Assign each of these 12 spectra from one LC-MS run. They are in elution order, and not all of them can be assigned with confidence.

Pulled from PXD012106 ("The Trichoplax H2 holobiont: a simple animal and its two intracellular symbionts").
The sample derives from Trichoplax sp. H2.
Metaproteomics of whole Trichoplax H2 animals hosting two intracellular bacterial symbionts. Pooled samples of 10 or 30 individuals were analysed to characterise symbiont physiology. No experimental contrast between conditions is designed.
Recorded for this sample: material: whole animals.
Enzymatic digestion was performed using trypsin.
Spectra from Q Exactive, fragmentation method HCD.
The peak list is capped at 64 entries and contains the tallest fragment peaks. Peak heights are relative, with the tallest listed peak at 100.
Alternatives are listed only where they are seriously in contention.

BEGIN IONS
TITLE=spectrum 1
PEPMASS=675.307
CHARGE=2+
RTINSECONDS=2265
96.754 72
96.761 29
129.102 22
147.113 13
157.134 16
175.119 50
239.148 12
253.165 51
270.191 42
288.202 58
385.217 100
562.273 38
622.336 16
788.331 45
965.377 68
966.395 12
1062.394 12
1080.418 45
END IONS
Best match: IRN[Deamidated]QC[Carbamidomethyl]DC[Carbamidomethyl]QVR
How sure: more likely than not
Measured neutral mass: 1348.599 Da
Fragment annotation: y1 = 175.119, y4 = 562.273, y7 = 965.377, y8 = 1080.418, b2 = 270.191, b3 = 385.217, b6 = 788.331, y8-18 = 1062.394, b2-17 = 253.165

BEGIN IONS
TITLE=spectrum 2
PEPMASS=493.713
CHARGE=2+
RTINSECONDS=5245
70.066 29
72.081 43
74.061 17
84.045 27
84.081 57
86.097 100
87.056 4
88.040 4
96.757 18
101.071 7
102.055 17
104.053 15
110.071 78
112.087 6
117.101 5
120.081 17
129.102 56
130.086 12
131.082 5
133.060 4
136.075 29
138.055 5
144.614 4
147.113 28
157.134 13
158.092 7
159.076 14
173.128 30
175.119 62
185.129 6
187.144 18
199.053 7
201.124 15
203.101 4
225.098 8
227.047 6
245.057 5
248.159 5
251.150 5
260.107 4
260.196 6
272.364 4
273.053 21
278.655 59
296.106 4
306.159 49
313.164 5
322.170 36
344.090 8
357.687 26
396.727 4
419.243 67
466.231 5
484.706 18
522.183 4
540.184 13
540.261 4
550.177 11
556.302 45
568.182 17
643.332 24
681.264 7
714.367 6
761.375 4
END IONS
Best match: C[Pyro-carbamidomethyl]EASHLMR
How sure: more likely than not
Measured neutral mass: 985.411 Da
Fragment annotation: y1 = 175.119, y2 = 306.159, y3 = 419.243, y4 = 556.302, y4(2+) = 278.655, y5 = 643.332, y5(2+) = 322.170, y6 = 714.367, y6(2+) = 357.687, b2 = 273.053, b3 = 344.090, b5 = 568.182, b6 = 681.264, y1-17 = 158.092, y5-18(2+) = 313.164, a2 = 245.057, a5 = 540.184, precursor-18(2+) = 484.706, int AS-28 = 131.082, int AS = 159.076, int SH = 225.098, int HL = 251.150, E-18 immonium = 84.045, L/I immonium = 86.097, E immonium = 102.055, M immonium = 104.053, H immonium = 110.071, R-17 immonium = 112.087

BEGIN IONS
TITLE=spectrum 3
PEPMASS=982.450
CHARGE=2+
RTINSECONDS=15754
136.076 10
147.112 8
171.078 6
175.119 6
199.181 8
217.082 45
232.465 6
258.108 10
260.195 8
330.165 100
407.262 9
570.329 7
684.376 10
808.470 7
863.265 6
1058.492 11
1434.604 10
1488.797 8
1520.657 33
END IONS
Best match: TDLISSC[Carbamidomethyl]QDC[Carbamidomethyl]VNYFLK selected as M+1
How sure: almost certain
Calculated monoisotopic mass: 1961.8863 Da | Measured neutral mass: 1962.885 Da (M+1 peak) | Residues whose order the peaks leave open: T1-D2, S5-Q8, D9-V11
Fragment annotation: y1 = 147.112, y2 = 260.195, y3 = 407.262, y4 = 570.329, y5 = 684.376, y8 = 1058.492, y12 = 1520.657, b2 = 217.082, b3 = 330.165, Y immonium = 136.076

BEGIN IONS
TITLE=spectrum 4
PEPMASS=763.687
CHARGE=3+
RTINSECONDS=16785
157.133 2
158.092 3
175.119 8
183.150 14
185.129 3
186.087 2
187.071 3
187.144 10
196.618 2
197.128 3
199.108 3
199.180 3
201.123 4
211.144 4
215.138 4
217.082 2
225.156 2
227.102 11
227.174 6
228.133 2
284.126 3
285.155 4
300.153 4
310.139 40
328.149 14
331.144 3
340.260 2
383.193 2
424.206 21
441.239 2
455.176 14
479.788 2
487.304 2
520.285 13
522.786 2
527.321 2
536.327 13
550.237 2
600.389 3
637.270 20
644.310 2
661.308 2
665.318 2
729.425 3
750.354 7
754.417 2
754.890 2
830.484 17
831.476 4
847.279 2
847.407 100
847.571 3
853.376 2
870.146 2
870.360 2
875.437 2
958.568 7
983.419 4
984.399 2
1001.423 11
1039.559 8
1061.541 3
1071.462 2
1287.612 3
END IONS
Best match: MTQFYC[Carbamidomethyl]GLPETIPLSTC[Carbamidomethyl]NR selected as M+1
How sure: highly likely
Calculated monoisotopic mass: 2287.0435 Da | Measured neutral mass: 2288.039 Da (M+1 peak) | Residues whose order the peaks leave open: M1-L8, P9-E10, T11-I12, T16-N18
Fragment annotation: y1 = 175.119, y4 = 550.237, y5 = 637.270, y6 = 750.354, y7 = 847.407, y7(2+) = 424.206, y9 = 1061.541, y11 = 1287.612, y11(2+) = 644.310, b8 = 1001.423, y1-17 = 158.092, y5-18(2+) = 310.139, b8-18 = 983.419, b8-17 = 984.399, int LP-28 = 183.150, int TI-28 = 187.144, int TI-18 = 197.128, int PE-28 = 199.108, int LS = 201.123, int LP = 211.144, int TI = 215.138, int PE = 227.102, int PET = 328.149, int C[Carbamidomethyl]GL = 331.144

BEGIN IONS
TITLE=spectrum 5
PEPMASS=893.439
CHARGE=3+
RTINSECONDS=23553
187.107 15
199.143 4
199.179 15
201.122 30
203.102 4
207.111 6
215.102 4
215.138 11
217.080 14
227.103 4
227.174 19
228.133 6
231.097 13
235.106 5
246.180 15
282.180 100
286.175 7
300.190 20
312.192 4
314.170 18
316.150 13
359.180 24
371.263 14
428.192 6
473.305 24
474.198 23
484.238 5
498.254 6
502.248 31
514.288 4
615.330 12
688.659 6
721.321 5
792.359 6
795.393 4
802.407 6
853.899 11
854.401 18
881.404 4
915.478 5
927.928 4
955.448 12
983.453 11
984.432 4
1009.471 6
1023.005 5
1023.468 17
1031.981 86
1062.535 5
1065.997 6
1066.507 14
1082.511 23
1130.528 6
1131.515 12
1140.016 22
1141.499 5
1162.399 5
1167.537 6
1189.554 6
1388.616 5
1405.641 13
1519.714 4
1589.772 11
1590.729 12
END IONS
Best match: LSVVDTPGFGDALNNDKC[Carbamidomethyl]WDNIVK selected as M+1
How sure: almost certain
Calculated monoisotopic mass: 2676.2854 Da | Measured neutral mass: 2677.295 Da (M+1 peak) | Residues whose order the peaks leave open: L1-S2, G8-F9, G10-D11, A12-L13, N14-D16, K17-D20, N21-I22, V23-K24
Fragment annotation: y2 = 246.180, y4 = 473.305, y8 = 1062.535, y11 = 1405.641, y13 = 1589.772, y13(2+) = 795.393, y15(2+) = 881.404, y17(2+) = 983.453, y18(2+) = 1031.981, y19(2+) = 1082.511, y20(2+) = 1140.016, y21(2+) = 1189.554, b2 = 201.122, b3 = 300.190, b5 = 514.288, b6 = 615.330, y11-17 = 1388.616, y18-17(2+) = 1023.468, y20-17(2+) = 1131.515, b3-18 = 282.180, int SV = 187.107, int VV = 199.143, int VD = 215.102, int DT = 217.080, int LN = 228.133, int SVV = 286.175, int VVD = 314.170, int VDT = 316.150, int PGFGD = 474.198

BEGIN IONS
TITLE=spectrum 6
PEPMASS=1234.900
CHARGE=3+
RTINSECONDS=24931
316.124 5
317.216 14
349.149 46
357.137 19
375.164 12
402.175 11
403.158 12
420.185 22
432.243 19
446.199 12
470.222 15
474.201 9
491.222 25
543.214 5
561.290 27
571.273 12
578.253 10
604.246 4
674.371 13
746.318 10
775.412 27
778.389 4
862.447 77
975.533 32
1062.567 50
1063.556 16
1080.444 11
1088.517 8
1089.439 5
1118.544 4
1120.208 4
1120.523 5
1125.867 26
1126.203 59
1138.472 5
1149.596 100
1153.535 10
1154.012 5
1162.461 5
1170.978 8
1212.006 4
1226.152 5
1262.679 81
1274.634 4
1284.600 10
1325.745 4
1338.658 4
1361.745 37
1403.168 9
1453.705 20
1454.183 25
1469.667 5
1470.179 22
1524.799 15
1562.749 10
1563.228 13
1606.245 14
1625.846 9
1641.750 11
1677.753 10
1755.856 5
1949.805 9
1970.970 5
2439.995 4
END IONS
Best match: SNFAASWEELDSEHQSEETYVLSSISTIEDAVK selected as M+1
How sure: highly likely
Calculated monoisotopic mass: 3700.6904 Da | Measured neutral mass: 3701.678 Da (M+1 peak) | Residues whose order the peaks leave open: S1-F3, E8-E13, H14-Q15, S16-E18, A31-K33
Fragment annotation: y3 = 317.216, y4 = 432.243, y5 = 561.290, y6 = 674.371, y7 = 775.412, y8 = 862.447, y9 = 975.533, y10 = 1062.567, y11 = 1149.596, y12 = 1262.679, y13 = 1361.745, y14 = 1524.799, y15 = 1625.846, y18 = 1970.970, y20(2+) = 1118.544, y26(2+) = 1469.667, y28(2+) = 1606.245, y29(2+) = 1641.750, b3 = 349.149, b4 = 420.185, b5 = 491.222, b6 = 578.253, b19(2+) = 1089.439, b20(2+) = 1170.978, b21 = 2439.995, b4-18 = 402.175, b4-17 = 403.158, b5-17 = 474.201, b7-18 = 746.318, b19-18(2+) = 1080.444, b20-17(2+) = 1162.461, b21-17(2+) = 1212.006, y26(2+) iso1 = 1470.179

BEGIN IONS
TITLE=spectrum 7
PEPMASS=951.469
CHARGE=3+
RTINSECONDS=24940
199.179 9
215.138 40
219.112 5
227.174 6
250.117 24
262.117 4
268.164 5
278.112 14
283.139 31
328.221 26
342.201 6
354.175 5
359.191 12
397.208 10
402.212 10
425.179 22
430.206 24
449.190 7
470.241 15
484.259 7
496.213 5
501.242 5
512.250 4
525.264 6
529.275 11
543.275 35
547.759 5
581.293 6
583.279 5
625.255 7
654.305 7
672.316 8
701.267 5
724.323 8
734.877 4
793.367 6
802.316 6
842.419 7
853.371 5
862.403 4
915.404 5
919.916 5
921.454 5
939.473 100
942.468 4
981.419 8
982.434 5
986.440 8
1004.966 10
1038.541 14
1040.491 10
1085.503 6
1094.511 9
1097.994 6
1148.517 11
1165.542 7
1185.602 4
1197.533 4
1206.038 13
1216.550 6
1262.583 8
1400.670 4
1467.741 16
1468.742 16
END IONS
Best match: TLLLDTDAGIDDAHALMVALTHDNC[Carbamidomethyl]R selected as M+1
How sure: highly likely
Calculated monoisotopic mass: 2850.3640 Da | Measured neutral mass: 2851.385 Da (M+1 peak) | Residues whose order the peaks leave open: T1-L2, G9-I10, D12-H14, A15-L16, H22-D23, N24-R26
Fragment annotation: y3 = 449.190, y5 = 701.267, y6 = 802.316, y7 = 915.404, y8 = 986.440, y9 = 1085.503, y10 = 1216.550, y12 = 1400.670, y15(2+) = 862.403, y16(2+) = 919.916, y18(2+) = 1004.966, y19(2+) = 1040.491, y20(2+) = 1097.994, y21(2+) = 1148.517, y22(2+) = 1206.038, y23(2+) = 1262.583, b2 = 215.138, b3 = 328.221, y22-17(2+) = 1197.533, int LLD = 342.201

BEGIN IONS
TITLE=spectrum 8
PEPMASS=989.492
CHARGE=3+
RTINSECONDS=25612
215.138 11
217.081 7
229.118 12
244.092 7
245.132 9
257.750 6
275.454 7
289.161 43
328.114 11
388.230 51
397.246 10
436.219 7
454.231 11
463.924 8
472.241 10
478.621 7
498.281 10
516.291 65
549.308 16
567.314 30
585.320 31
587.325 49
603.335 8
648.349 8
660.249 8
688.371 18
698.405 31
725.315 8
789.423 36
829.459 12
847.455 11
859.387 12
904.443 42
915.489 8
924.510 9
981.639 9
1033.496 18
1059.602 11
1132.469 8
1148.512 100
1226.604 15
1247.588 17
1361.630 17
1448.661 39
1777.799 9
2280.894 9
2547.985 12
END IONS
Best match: SLSTTLLMLVESEISNVDEDTTAQVNR selected as M+1
How sure: almost certain
Calculated monoisotopic mass: 2964.4598 Da | Measured neutral mass: 2965.454 Da (M+1 peak) | Residues whose order the peaks leave open: S1-L6, L7-M8, L9-V10, S12-I14, N26-R27
Fragment annotation: y2 = 289.161, y3 = 388.230, y4 = 516.291, y5 = 587.325, y6 = 688.371, y7 = 789.423, y8 = 904.443, y9 = 1033.496, y10 = 1148.512, y11 = 1247.588, y12 = 1361.630, y13 = 1448.661, y16 = 1777.799, b6 = 603.335, b8 = 847.455, b10 = 1059.602, y4-18 = 498.281, b5-18 = 472.241, b6-18 = 585.320, b7-18 = 698.405, b8-18 = 829.459, int TL = 215.138, int ES = 217.081, int VE = 229.118, int LM = 245.132

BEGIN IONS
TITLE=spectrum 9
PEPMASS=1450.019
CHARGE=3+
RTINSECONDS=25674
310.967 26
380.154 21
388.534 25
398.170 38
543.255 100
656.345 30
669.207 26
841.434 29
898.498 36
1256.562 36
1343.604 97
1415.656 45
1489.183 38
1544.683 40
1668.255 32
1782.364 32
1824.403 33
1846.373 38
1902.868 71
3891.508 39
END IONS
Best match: WLDGAIEDLEDIYDVNSLKELEELEASYNELN[Deamidated]EEFAK selected as M+1
How sure: less likely
Also possible: WLDGAIEDLEDIYDVNSLKELEELEASYN[Deamidated]ELNEEFAK selected as M+1 (less likely); WLDGAIEDLEDIYDVN[Deamidated]SLKELEELEASYNELNEEFAK selected as M+1 (less likely)
Measured neutral mass: 4347.035 Da (M+1 peak)
Fragment annotation, assuming the first: y12 = 1415.656, y13 = 1544.683, y25(2+) = 1489.183, y31(2+) = 1846.373, y32(2+) = 1902.868, b5 = 543.255, b6 = 656.345

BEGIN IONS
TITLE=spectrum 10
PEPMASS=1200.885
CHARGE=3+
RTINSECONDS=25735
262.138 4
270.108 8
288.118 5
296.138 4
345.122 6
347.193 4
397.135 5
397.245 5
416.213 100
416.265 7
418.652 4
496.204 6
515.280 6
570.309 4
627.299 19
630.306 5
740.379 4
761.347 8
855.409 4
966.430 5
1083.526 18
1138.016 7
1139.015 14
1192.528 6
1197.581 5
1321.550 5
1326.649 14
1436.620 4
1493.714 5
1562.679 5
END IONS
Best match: DDPSVIIDDLLEPC[Carbamidomethyl]SPGTLGAIEMNWMDVPGDK selected as M+1
How sure: highly likely
Calculated monoisotopic mass: 3598.6517 Da | Measured neutral mass: 3599.633 Da (M+1 peak) | Residues whose order the peaks leave open: D1-I6, D9-L10, L11-E12, P13-L19, G20-I22, E23-W26, P30-G31, D32-K33
Fragment annotation: y2 = 262.138, y4 = 416.213, y5 = 515.280, y6 = 630.306, y7 = 761.347, y11 = 1321.550, y14 = 1562.679, y21(2+) = 1138.016, b6 = 627.299, b7 = 740.379, b8 = 855.409, b10 = 1083.526, b4-18 = 397.135, b5-18 = 496.204, int PGD = 270.108, int PC[Carbamidomethyl]S = 345.122, int PSVI = 397.245

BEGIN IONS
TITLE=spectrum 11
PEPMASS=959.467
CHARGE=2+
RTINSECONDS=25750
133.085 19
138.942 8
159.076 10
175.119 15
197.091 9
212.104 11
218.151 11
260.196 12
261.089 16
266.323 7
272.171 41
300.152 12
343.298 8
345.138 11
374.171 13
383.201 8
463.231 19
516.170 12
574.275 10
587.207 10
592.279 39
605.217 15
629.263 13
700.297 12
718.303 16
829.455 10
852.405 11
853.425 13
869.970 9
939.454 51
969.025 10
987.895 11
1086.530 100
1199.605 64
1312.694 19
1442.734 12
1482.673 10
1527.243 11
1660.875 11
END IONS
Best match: ASADMELIFSFIENMAK selected as M+1
How sure: highly likely
Calculated monoisotopic mass: 1915.9060 Da | Measured neutral mass: 1916.919 Da (M+1 peak) | Residues whose order the peaks leave open: A1-S2, A3-D4, M5-E6, S10-I12, N14-M15, A16-K17
Fragment annotation: y2 = 218.151, y4 = 463.231, y5 = 592.279, y8 = 939.454, y9 = 1086.530, y10 = 1199.605, y11 = 1312.694, b2 = 159.076, b4 = 345.138, b6 = 605.217, b7 = 718.303, b3-18 = 212.104, b6-18 = 587.207, b7-18 = 700.297, int ME = 261.089, int MEL = 374.171

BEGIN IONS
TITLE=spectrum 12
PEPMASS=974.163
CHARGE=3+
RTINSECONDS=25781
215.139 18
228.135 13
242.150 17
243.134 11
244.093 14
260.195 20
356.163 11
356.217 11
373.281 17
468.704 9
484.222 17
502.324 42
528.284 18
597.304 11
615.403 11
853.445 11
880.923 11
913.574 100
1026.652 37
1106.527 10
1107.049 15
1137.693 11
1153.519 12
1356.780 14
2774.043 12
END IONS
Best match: ELAESGMINLFDNESDQIGQLLELIK selected as M+1
How sure: highly likely
Calculated monoisotopic mass: 2918.4583 Da | Measured neutral mass: 2919.467 Da (M+1 peak) | Residues whose order the peaks leave open: E1-L2, A3-E14, S15-Q17, G19-L21, I25-K26
Fragment annotation: y2 = 260.195, y3 = 373.281, y4 = 502.324, y5 = 615.403, y8 = 913.574, y9 = 1026.652, y12 = 1356.780, b2 = 243.134, y10-17 = 1137.693, a2 = 215.139, int IN = 228.135, int QI = 242.150, int NE = 244.093, int LLE = 356.217